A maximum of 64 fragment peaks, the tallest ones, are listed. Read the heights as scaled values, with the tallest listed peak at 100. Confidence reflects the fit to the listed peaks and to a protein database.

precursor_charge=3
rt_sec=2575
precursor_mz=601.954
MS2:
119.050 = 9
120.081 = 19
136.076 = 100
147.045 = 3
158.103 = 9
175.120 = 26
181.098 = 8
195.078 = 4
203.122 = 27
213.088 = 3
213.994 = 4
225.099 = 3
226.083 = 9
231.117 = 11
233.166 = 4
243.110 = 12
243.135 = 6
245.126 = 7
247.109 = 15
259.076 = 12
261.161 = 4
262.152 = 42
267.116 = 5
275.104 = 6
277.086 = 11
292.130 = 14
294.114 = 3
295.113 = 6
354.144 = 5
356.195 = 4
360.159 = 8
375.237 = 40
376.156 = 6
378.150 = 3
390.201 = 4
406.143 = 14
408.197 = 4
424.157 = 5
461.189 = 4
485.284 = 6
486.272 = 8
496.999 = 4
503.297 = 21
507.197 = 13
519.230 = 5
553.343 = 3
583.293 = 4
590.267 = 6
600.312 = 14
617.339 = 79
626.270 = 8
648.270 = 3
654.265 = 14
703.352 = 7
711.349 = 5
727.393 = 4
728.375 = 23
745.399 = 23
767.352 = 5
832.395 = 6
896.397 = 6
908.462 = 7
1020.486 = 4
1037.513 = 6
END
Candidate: MVEM(ox)FLEYQNQISR - likely, 65%; M(ox)VEMFLEYQNQISR - unlikely, 30%
Positional isomers that this scan does not fully resolve.
Peak identities (first sequence): 120.081 = immonium F; 136.076 = immonium Y; 175.120 = y1; 203.122 = a2; 231.117 = b2; 233.166 = internal FL-CO; 243.110 = internal QN; 243.135 = internal LE; 245.126 = y2-NH3; 259.076 = internal EM(ox)-H2O; 261.161 = internal FL; 262.152 = y2; 267.116 = internal M(ox)F-CO; 277.086 = internal EM(ox); 292.130 = internal YQ; 295.113 = internal M(ox)F; 356.195 = internal NQI; 360.159 = b3; 375.237 = y3; 376.156 = internal VEM(ox); 406.143 = internal EM(ox)F-H2O; 408.197 = internal M(ox)FL; 424.157 = internal EM(ox)F; 485.284 = y4-H2O; 486.272 = y4-NH3; 503.297 = y4; 507.197 = b4; 590.267 = b5-CH4SO; 600.312 = y5-NH3; 617.339 = y5; 626.270 = a5; 654.265 = b5; 703.352 = b6-CH4SO; 727.393 = y6-H2O; 728.375 = y6-NH3; 745.399 = y6; 767.352 = b6; 832.395 = b7-CH4SO; 896.397 = b7; 908.462 = y7; 1020.486 = y8-NH3; 1037.513 = y8

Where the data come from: This sample is of Homo sapiens origin. The proteins were cleaved with trypsin. These are HCD spectra.